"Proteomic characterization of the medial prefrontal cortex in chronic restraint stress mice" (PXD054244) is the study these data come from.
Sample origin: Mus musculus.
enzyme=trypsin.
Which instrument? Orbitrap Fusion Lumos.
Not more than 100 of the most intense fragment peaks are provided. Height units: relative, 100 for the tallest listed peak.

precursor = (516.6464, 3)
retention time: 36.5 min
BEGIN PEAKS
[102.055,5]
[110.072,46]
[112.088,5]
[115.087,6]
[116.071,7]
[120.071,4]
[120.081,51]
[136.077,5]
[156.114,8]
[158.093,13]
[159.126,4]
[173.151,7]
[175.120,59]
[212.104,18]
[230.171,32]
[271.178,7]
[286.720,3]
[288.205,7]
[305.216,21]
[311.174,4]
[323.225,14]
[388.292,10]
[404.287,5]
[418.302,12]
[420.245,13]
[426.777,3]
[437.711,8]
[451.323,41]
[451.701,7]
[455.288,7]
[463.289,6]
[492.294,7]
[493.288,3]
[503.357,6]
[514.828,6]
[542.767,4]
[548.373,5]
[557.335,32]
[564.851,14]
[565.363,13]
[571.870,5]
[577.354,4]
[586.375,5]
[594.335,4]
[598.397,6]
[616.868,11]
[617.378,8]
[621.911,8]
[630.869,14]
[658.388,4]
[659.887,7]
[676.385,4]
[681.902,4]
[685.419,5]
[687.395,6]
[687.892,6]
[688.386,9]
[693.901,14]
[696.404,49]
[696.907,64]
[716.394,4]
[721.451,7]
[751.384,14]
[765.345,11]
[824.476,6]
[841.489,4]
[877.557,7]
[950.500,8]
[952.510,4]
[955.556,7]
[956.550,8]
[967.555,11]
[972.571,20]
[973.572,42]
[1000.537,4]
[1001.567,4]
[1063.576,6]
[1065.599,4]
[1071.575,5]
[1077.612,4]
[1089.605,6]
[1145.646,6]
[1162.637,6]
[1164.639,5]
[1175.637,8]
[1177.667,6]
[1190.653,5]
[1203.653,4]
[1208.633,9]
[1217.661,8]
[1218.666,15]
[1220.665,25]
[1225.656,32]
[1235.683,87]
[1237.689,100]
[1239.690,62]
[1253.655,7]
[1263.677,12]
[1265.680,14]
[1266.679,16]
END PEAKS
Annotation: {"175.12": "y1", "120.08": "imm(F)", "557.34": "b5^2", "305.22": "intact tag", "630.87": "b6^2", "564.85": "y7^2", "420.25": "b1", "158.09": "y1-17", "455.29": "b3^2", "288.21": "y2", "492.29": "y4", "271.18": "y2-17", "112.09": "imm(R-17)", "426.78": "b2^2"}
Sequence: [+304.2071]-DK[+304.2071]GFGFIR (0.99)
Matched intensity: 18%
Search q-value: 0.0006
From protein: Non-POU domain-containing octamer-binding protein (Nono, Q99K48)
Location: 110-117
Protein's organism: Mus musculus